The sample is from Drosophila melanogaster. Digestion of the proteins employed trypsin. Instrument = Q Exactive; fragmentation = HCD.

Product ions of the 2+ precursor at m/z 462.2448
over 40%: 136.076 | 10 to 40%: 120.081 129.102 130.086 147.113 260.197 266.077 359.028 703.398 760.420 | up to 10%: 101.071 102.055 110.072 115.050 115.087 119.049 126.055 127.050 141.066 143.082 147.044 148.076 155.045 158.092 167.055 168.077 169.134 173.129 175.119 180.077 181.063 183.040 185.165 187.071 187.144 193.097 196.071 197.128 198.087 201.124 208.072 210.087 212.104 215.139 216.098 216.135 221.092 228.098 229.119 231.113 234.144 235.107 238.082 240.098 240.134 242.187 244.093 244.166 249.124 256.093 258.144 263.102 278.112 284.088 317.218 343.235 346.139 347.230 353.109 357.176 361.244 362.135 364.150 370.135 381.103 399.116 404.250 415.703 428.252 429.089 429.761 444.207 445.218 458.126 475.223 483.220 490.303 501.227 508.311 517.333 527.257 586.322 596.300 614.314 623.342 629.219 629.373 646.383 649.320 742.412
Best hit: YGGELSGIK
Conf.: very strong
Also possible: none found
Molecular formula: C41H66N10O14; Calculated monoisotopic mass: 922.4760 Da; Bonds covered: 8 of 8; Protein: Something about silencing protein 10 (Sas10, Q9I7W5); Residues: 409-417; Protein's organism: Drosophila melanogaster; Precursor neutral mass: 922.475 Da; Order not shown by the fragments: none
Fragment matches:
- 102.055: imm E
- 115.050: internal-GG
- 129.102: y1-H2O
- 130.086: y1-NH3
- 136.076: imm Y
- 147.113: y1
- 173.129: internal-LS-CO
- 187.071: internal-GE
- 193.097: a2
- 201.124: internal-LS
- 221.092: b2
- 240.134: internal-LSG-H2O
- 242.187: y2-H2O
- 244.093: internal-GGE
- 258.144: internal-LSG
- 260.197: y2
- 278.112: b3
- 317.218: y3
- 357.176: internal-GGEL
- 404.250: y4
- 517.333: y5
- 703.398: y7
- 742.412: y8-H2O
- 760.420: y8